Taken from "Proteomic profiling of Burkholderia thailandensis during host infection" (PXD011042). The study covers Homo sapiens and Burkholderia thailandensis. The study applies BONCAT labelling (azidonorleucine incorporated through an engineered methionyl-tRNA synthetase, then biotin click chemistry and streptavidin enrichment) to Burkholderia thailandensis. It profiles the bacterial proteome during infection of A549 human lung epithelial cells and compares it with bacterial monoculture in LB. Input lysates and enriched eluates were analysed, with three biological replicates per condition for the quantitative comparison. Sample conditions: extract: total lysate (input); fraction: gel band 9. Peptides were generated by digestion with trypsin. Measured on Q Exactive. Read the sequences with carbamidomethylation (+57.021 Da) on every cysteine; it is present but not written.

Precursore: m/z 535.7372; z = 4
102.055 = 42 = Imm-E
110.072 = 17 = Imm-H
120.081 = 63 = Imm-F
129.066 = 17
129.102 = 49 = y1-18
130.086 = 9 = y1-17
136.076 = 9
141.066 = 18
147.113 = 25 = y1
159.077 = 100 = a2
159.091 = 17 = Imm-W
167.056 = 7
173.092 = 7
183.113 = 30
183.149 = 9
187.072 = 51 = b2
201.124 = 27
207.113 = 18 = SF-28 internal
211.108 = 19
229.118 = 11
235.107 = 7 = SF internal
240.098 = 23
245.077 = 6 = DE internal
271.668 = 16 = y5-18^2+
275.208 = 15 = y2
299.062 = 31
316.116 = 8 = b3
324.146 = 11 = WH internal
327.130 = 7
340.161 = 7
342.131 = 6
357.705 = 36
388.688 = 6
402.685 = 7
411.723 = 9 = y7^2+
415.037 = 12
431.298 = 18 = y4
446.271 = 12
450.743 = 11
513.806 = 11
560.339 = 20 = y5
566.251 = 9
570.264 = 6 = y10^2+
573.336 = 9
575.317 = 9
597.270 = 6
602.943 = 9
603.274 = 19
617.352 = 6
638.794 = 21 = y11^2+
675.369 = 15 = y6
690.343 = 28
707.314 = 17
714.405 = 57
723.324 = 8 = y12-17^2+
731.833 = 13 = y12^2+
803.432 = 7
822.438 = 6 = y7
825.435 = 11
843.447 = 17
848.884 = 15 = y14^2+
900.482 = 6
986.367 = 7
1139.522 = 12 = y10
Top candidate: DAEQSFWHSDDFDEGVKK
P(correct): 99%
Other contenders: none in contention
Elemental formula: C94H130N24O34; Monoisotopic mass: 2138.9181 Da; Share of listed intensity explained: 53%; Protein: Biopolymer transport protein ExbB (C7S16_5175, A0AAW9CLG3); Location: 51-68; Measured neutral mass: 2138.920 Da